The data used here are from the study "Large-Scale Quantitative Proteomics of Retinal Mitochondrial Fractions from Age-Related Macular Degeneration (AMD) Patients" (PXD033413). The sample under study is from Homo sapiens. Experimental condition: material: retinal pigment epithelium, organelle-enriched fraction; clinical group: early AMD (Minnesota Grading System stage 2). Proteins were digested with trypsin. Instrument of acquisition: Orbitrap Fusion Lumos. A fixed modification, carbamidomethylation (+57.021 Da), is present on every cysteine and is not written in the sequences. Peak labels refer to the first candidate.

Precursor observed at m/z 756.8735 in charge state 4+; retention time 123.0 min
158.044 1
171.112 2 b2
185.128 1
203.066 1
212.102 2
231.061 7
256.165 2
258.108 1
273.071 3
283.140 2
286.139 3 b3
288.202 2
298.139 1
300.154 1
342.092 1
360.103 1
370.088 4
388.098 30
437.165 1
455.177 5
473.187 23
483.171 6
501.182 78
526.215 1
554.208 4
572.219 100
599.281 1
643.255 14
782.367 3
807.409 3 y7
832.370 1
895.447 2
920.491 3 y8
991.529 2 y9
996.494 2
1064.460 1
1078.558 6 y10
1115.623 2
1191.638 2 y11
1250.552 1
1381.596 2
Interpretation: VADALT(+27.99)NAVAHVDDMPNALSALSDLHAHK, probability 30%; alternatively something unlisted, probability 70%